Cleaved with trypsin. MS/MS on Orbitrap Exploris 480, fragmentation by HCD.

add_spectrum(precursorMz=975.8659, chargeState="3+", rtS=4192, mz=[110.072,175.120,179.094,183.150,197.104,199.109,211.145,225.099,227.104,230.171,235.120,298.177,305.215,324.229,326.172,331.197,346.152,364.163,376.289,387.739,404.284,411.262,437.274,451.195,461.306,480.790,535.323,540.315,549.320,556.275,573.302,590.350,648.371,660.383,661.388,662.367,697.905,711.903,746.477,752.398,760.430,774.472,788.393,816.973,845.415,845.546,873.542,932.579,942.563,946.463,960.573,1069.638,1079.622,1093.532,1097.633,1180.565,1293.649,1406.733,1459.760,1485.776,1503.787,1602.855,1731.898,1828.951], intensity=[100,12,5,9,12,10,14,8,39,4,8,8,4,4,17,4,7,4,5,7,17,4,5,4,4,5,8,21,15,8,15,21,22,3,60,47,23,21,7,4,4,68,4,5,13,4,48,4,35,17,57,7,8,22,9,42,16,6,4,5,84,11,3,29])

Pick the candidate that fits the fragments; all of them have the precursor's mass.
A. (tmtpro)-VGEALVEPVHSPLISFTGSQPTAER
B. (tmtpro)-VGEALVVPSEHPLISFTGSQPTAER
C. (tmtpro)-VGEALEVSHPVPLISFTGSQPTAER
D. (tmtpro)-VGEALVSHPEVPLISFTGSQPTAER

Option: D; peptide: (tmtpro)-VGEALVSHPEVPLISFTGSQPTAER.

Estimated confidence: confident
Matched peaks:
110.072,Imm-H
1503.787,y14+
774.472,b5+
661.388,b4+
960.573,b7+
873.542,b6+
662.367,b10++
1180.565,y11+
227.104,int PE
942.563,b7-H2O+
1828.951,y17+
1093.532,y10+
590.350,b3+
711.903,b11++
540.315,b8-H2O++
326.172,int PEV
946.463,y9+
404.284,b1+
1293.649,y12+
549.320,b8++
573.302,y5+
211.145,int PL
845.415,y8+
175.120,y1+
197.104,int SH-CO
1602.855,y15+
199.109,int PT
1097.633,b8+
183.150,int PL-CO
225.099,int SH
556.275,y5-NH3+
235.120,int HP
1079.622,b8-H2O+
1069.638,a8+
346.152,int HPE-H2O
746.477,a5+
1406.733,y13+
376.289,a1+
816.973,b13++
1485.776,y14-H2O+
364.163,int HPE
324.229,int PLI
451.195,int SHPE
845.546,a6+
411.262,int PLIS
932.579,a7+
760.430,b12++
752.398,y14++
305.215,intact tag
461.306,b2+
788.393,y7+
1731.898,y16+